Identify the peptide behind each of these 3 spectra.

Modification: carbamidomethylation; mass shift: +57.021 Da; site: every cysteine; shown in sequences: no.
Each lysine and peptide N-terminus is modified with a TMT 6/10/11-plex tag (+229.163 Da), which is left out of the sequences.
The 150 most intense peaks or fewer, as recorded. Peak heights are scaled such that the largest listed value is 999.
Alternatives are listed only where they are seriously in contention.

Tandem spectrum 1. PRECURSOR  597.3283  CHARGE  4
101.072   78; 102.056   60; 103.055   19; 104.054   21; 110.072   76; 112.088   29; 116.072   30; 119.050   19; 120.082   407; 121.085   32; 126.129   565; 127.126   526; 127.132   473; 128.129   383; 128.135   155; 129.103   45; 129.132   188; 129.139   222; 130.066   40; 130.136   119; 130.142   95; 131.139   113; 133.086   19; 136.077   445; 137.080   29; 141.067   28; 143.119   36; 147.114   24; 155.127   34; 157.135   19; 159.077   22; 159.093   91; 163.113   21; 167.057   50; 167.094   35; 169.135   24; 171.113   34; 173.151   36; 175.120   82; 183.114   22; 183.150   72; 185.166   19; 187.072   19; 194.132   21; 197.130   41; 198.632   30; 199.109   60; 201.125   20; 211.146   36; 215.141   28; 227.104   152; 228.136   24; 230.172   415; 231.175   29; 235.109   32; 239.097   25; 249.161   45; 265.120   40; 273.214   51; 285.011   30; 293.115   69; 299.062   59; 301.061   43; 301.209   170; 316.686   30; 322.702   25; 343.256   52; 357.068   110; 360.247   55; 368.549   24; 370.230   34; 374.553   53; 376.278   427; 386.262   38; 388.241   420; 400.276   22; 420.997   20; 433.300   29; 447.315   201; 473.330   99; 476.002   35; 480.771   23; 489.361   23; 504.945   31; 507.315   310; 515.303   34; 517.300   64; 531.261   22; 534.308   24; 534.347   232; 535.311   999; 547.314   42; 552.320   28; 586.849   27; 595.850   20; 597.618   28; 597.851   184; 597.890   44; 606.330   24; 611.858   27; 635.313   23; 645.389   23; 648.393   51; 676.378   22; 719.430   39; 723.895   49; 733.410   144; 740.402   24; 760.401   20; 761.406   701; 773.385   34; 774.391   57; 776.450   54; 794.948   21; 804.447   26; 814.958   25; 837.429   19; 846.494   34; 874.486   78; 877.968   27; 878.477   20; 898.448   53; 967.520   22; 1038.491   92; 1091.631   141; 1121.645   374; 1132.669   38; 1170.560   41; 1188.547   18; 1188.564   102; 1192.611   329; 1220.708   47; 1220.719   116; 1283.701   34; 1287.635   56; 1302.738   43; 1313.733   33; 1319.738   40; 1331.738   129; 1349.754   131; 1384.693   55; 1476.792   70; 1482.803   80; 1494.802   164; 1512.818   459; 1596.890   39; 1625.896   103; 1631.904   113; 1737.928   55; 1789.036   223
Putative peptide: ASFPEIYEVPLLGGQSAK, carrying a sodium ion in place of a proton (+21.982 Da) at an undetermined site (highly likely, 90%)
Ion assignments: b3 at 535.311; b5 at 761.406; tag reporter at 126.129; tag reporter at 127.126; tag reporter at 127.132; y12 at 1512.818; imm Y at 136.077; y1 at 376.278; b2 at 388.241; tag ion at 230.172; imm F at 120.082; tag reporter at 128.129; a3 at 507.315; y3 at 534.347; tag reporter at 129.139; y2 at 447.315; tag reporter at 129.132; b1 at 301.209; y12-H2O at 1494.802; tag reporter at 128.135; int. PE at 227.104; a5 at 733.410; y11 at 1349.754; y11-H2O at 1331.738; tag reporter at 130.136; tag reporter at 131.139; y13 at 1625.896; b8 at 1188.564; tag reporter at 130.142; b6 at 874.486; imm Q at 101.072; int. PL-CO at 183.150; b3-H2O at 517.300; int. PE-CO at 199.109; imm E at 102.056; b9 at 1287.635; y14-NH3 at 1737.928; a2 at 360.247; b10 at 1384.693; y6 at 776.450; a1 at 273.214; int. VP at 197.130; b8-H2O at 1170.560; y5 at 719.430; int. LG-CO at 143.119; int. PL at 211.146; int. LG at 171.113; b2-H2O at 370.230; a6 at 846.494; imm F isotope at 121.085; int. SF at 235.109; tag ion isotope at 231.175; imm Y isotope at 137.080; int. SA-H2O at 141.067; y14 2+ at 877.968; y13-H2O 2+ at 804.447; y4-H2O 2+ at 322.702; int. LGG at 228.136; int. VP-CO at 169.135; y4-NH3 at 645.389; int. SA at 159.077; y14 2+ isotope at 878.477

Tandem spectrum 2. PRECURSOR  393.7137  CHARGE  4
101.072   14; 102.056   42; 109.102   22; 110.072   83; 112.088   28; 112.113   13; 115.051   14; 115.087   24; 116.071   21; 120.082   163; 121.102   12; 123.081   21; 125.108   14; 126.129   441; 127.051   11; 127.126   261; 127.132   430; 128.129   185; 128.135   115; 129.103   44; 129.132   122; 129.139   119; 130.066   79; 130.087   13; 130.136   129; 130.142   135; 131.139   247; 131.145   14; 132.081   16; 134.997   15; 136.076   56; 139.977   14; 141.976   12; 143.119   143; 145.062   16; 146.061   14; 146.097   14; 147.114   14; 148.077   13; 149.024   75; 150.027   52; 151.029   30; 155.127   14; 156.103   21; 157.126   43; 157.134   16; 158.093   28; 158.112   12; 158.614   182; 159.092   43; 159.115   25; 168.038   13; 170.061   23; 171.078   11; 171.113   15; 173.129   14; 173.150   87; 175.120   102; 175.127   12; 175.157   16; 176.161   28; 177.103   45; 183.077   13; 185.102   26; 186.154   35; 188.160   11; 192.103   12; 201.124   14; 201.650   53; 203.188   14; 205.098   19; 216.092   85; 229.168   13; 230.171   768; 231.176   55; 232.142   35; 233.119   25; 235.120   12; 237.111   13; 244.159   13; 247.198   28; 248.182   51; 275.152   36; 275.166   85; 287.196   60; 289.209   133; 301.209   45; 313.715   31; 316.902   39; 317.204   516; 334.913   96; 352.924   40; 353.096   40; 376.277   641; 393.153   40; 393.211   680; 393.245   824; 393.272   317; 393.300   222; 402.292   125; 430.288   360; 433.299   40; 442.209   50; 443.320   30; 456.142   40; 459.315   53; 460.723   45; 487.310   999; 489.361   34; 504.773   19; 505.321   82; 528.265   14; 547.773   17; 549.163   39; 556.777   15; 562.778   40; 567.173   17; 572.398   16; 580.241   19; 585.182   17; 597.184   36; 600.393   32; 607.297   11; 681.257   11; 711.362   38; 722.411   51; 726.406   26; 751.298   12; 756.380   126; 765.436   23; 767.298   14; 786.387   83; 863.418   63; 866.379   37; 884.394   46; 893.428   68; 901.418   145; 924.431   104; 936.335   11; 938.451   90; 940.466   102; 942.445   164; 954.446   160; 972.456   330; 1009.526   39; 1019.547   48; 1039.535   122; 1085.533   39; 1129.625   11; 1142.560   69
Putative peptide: SLGIADGSVEK + a calcium ion in place of two protons (+37.947 Da) (site open) (highly likely, 90%)
Ion assignments: b3 at 487.310; tag ion at 230.171; y1 at 376.277; b1 at 317.204; tag reporter at 126.129; tag reporter at 127.132; b2 at 430.288; y7 at 972.456; tag reporter at 127.126; tag reporter at 131.139; tag reporter at 128.129; y7-H2O at 954.446; y6 at 901.418; int. LG-CO at 143.119; tag reporter at 130.142; a1 at 289.209; tag reporter at 130.136; a2 at 402.292; tag reporter at 129.132; tag reporter at 129.139; tag reporter at 128.135; y5 at 786.387; y9 at 1142.560; tag ion isotope at 231.176; a3 at 459.315; y6-H2O 2+ at 442.209; y6-NH3 at 884.394; y9-H2O 2+ at 562.778; y8 at 1085.533; y4-H2O at 711.362; b4 at 600.393; int. GS at 145.062; a4 at 572.398; int. LG at 171.113; tag reporter at 131.145; int. GS-H2O at 127.051

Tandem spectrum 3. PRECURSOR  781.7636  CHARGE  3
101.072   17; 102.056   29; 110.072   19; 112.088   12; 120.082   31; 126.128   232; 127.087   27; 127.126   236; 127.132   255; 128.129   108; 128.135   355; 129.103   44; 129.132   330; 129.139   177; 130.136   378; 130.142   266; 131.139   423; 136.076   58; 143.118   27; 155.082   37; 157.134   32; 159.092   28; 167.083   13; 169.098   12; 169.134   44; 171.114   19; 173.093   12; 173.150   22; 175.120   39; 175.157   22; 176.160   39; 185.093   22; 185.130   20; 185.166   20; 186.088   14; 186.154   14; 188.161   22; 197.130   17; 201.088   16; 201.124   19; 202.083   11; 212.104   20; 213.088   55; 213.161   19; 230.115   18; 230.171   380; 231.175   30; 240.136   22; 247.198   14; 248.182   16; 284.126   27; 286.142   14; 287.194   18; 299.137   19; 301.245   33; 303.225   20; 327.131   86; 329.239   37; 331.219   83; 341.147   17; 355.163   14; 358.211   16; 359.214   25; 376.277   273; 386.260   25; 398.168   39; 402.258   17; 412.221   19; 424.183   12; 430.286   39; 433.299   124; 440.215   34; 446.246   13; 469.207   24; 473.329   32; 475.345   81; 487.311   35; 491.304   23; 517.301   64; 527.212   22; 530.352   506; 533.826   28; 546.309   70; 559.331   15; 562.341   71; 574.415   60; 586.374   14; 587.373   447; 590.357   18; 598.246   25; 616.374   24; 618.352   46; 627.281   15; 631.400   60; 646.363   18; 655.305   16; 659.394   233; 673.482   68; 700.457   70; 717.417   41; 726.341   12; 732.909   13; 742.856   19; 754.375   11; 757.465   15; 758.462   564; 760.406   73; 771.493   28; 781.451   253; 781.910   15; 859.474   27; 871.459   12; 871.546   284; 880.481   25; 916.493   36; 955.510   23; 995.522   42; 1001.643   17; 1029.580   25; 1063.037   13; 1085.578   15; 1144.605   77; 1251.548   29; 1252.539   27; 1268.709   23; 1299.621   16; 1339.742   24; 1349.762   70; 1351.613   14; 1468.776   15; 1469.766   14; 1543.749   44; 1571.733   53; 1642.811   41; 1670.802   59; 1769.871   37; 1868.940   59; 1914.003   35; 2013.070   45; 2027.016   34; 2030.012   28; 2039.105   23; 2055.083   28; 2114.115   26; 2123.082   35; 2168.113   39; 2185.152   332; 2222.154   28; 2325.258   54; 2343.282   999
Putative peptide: TVGMVYNPGEANSVVVVK with a sodium ion in place of a proton (+21.982 Da); the site is not settled (highly likely, 90%)
Ion assignments: precursor at 2343.282; tag reporter at 131.139; tag ion at 230.171; tag reporter at 130.136; tag reporter at 128.135; tag reporter at 129.132; y1 at 376.277; tag reporter at 130.142; tag reporter at 127.132; tag reporter at 127.126; tag reporter at 126.128; tag reporter at 129.139; tag reporter at 128.129; b1 at 331.219; y2 at 475.345; y11 at 1349.762; y4 at 673.482; y3 at 574.415; b14 at 1670.802; b16 at 1868.940; imm Y at 136.076; b13 at 1571.733; b4 at 618.352; y17 at 2013.070; a13 at 1543.749; b5 at 717.417; a14 at 1642.811; b2 at 430.286; b15 at 1769.871; b3 at 487.311; y16 at 1914.003; tag ion isotope at 231.175; b6 at 880.481; a1 at 303.225; a4 at 590.357; b10 at 1299.621

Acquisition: The sample under study is from Cupriavidus necator H16. The peptides come from proteins digested with trypsin. Instrument | Q Exactive. Processing: isotope clusters collapsed and converted to charge 1; other peaks left as measured.